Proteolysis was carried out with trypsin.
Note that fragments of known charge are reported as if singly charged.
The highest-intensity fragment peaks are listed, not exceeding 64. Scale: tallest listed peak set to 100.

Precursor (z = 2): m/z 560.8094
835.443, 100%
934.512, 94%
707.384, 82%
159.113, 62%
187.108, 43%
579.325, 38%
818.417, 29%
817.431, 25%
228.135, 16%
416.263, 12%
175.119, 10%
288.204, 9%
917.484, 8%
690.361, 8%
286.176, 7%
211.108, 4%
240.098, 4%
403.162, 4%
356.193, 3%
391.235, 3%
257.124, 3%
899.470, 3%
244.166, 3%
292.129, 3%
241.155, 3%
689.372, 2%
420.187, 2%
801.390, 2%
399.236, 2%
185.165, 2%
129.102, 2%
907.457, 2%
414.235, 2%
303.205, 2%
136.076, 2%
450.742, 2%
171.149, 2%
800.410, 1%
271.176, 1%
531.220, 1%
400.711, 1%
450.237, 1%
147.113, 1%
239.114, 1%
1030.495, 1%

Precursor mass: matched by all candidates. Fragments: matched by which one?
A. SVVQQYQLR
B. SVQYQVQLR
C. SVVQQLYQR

Option A.

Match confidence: near certain
Matched peaks: 136.076 is Imm-Y | 159.113 is a2 | 175.119 is y1 | 187.108 is b2 | 228.135 is int VQ | 257.124 is int QQ | 271.176 is y2-17 | 286.176 is b3 | 288.204 is y2 | 292.129 is int QY | 356.193 is int VQQ | 399.236 is y3-17 | 414.235 is b4 | 416.263 is y3 | 420.187 is int QQY | 579.325 is y4 | 690.361 is y5-17 | 707.384 is y5 | 818.417 is y6-17 | 835.443 is y6 | 917.484 is y7-17 | 934.512 is y7